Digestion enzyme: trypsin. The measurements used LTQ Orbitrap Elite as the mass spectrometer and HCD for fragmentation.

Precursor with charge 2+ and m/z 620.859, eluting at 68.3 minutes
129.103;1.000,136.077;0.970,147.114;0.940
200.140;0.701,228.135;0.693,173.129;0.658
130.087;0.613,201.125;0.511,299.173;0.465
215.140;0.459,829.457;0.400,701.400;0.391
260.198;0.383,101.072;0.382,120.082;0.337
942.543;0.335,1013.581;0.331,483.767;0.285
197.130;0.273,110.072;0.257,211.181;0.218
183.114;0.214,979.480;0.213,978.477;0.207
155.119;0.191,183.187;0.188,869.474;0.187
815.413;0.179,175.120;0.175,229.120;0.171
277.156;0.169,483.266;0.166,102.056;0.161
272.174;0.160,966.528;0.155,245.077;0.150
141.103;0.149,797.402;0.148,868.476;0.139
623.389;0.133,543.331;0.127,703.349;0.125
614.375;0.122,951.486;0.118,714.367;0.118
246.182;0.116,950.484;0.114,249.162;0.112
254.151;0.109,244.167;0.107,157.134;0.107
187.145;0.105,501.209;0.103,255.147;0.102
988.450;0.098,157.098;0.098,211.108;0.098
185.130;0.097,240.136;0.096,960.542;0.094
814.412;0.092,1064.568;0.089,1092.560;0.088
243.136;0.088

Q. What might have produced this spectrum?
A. {"NLALQSAGLTPR": 0.99}

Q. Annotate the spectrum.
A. {"immonium Q": 101.072, "y1+": 175.120, "a2+": 200.140, "b2-NH3+": 211.108, "b2+": 228.135, "y2-NH3+": 255.147, "y2+": 272.174, "b3+": 299.173, "y5+": 543.331, "y7+": 701.400, "y8+": 829.457, "y9+": 942.543, "y10+": 1013.581}

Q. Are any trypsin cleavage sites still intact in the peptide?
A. None present.